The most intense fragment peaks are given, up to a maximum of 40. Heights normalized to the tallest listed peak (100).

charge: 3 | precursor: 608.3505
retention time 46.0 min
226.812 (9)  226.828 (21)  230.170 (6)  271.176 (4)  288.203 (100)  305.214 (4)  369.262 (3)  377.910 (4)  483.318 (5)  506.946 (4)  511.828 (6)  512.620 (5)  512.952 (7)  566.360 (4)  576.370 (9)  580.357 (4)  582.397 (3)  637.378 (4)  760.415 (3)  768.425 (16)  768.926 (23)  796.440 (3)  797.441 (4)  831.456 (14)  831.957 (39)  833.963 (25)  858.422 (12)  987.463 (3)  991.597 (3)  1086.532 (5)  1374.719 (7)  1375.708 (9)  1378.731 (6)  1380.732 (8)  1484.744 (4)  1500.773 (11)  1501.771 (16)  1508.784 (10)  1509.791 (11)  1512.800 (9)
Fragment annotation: 271.176 (y2-NH3), 288.203 (y2), 305.214 (cleaved tag), 369.262 (b1 2+), 483.318 (b3 2+), 511.828 (b4 2+), 580.357 (b5 2+), 637.378 (b6 2+), 768.425 (b8 2+), 768.926 (b8 2+ 13C), 858.422 (y7), 987.463 (y8), 1086.532 (y9)
Sequences that fit:
* [TMTpro]-K[TMTpro]VEGHNFDIR - 99%
Modifications: a TMTpro tag on the N-terminus and a TMTpro tag on K1; Formula: C69[13C]14H133N19[15N]4O22; Calculated monoisotopic mass: 1822.0347 Da; Error: -2.7 ppm; Explained intensity: 43%; Bond coverage: 7 of 9; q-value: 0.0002; Protein: Protein translocase subunit SecA (secA, Q6MR29); Protein positions: 620-629; Taxon: Bdellovibrio bacteriovorus; Measured neutral mass: 1822.030 Da

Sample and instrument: Sample: Bdellovibrio bacteriovorus HD100. The sample: strain: HD100 and K-12 MG1655; material: cell pellet; genotype: wild type; medium: Ca/HEPES buffer. Protease used: trypsin. Mass spectrometer: Orbitrap Fusion Lumos.